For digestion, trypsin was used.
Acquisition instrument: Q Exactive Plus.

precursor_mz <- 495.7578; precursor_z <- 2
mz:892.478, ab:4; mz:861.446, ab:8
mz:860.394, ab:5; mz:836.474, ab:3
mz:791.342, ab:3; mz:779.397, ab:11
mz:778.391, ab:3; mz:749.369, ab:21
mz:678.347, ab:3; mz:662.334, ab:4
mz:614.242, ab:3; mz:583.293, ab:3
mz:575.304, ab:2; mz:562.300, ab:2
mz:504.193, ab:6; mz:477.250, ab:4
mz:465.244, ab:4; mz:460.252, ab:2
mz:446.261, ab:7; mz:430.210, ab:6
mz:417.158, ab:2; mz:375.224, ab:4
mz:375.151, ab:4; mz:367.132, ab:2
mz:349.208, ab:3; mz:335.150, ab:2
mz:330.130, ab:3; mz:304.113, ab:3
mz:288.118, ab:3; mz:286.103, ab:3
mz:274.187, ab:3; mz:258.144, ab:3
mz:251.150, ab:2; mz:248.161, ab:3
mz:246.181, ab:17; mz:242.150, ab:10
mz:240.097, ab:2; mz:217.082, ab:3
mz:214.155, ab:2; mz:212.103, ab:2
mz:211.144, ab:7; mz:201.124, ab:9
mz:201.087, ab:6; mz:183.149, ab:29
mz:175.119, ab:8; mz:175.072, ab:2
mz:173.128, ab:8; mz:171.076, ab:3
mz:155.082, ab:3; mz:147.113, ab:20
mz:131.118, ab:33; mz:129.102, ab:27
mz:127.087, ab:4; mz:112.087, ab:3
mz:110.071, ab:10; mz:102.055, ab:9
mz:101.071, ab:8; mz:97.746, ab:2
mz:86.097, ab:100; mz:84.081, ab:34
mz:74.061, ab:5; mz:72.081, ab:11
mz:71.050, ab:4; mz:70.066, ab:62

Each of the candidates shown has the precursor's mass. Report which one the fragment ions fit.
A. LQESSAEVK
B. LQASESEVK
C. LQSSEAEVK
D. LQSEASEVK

Best fit: C
In terms of matched b and y ions, the counts are 6 for A, 5 for B, 8 for C and 6 for D.

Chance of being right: 99%
Explained peaks: 72.081 [V immonium]; 84.081 [K-NH3 immonium]; 86.097 [L/I immonium]; 101.071 [Q immonium]; 102.055 [E immonium]; 129.102 [y1-H2O]; 147.113 [y1]; 214.155 [a2]; 242.150 [b2]; 246.181 [y2]; 286.103 [SSE-H2O internal]; 288.118 [SEA internal]; 304.113 [SSE internal]; 330.130 [EAE internal]; 375.151 [SSEA internal]; 375.224 [y3]; 430.210 [y8-H2O 2+]; 446.261 [y4]; 575.304 [y5]; 662.334 [y6]; 749.369 [y7]; 860.394 [y8-NH3]